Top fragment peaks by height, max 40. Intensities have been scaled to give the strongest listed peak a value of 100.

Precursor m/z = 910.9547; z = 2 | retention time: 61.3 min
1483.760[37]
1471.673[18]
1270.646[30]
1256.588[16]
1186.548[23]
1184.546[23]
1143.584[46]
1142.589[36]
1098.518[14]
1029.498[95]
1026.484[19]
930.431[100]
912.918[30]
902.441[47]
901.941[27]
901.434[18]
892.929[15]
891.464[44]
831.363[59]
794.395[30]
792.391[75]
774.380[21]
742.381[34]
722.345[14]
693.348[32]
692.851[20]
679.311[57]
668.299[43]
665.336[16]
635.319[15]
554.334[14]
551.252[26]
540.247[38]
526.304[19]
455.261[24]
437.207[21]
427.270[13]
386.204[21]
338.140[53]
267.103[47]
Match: SHSEVQYVVLQNVATM(ox) (firm)
Mods: oxidation on M16
Theoretical neutral mass: 1819.8774 Da
Bonds covered: 10 of 15
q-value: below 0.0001
Protein match: AP-3 complex subunit beta-2 (AP3B2, Q13367)
Protein positions: 350-365
Termini: one end was not made by the enzyme
Interpreted peaks: b8 (930.431), b9 (1029.498), y7 (792.391), b7 (831.363), y6 (679.311), y3 (338.140), precursor-NH3^2 (902.441), y2 (267.103), b10 isotope (1143.584), y8 (891.464), b6 (668.299), b5 (540.247), b13 (1483.760), b10 (1142.589), b13^2 (742.381), b12^2 isotope (693.348), b11 (1270.646), precursor-H2O^2 (901.941), y5 (551.252), int VLQN (455.261), y7-H2O (774.380), int NVAT (386.204), y4 (437.207), b12^2 (692.851)

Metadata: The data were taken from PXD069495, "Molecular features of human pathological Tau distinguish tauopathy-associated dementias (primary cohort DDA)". The sample was taken from Homo sapiens. Conditions of this sample: material: cerebral cortex; clinical group: chronic traumatic encephalopathy; extract: sarkosyl-insoluble fraction. Protease: trypsin. The data come from timsTOF Pro.